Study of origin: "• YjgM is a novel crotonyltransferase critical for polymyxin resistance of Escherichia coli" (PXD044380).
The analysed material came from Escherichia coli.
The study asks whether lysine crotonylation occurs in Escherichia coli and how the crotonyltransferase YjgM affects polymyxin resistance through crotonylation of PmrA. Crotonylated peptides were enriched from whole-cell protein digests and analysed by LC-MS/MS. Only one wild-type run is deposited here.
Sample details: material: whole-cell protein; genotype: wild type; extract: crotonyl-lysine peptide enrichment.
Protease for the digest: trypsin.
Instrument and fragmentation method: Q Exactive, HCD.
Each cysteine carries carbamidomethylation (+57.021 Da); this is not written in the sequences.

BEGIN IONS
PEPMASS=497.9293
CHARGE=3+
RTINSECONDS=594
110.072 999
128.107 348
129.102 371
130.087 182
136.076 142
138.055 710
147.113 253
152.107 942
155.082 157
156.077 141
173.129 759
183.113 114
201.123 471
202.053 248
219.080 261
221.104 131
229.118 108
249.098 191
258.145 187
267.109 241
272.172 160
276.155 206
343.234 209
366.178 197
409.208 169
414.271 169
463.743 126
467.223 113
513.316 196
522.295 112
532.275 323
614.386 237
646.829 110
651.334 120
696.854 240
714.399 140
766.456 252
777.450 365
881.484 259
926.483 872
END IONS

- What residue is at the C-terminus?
  Lysine, symbol K.

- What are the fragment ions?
  y1 +K = 147.113, y2 +E = 276.155, y5 +K[Crotonyl]LE = 714.399, y7 +PD = 926.483, y7^2 = 463.743, y8^2 +H = 532.275, y11^2 +TVE = 696.854, b2 +VT = 201.123, y1-H2O = 129.102, y1-NH3 = 130.087, y2-H2O = 258.145, b2-H2O = 183.113, a2 = 173.129, int VE = 229.118, int EH-H2O = 249.098, int EH = 267.109, int VEH = 366.178, int PDK[Crotonyl] = 409.208, int TVEH = 467.223, int PDK[Crotonyl]L = 522.295, int PDK[Crotonyl]LE = 651.334, imm(H) = 110.072

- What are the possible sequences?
  * VTVEHPDK[Crotonyl]LEEK, probability 0.99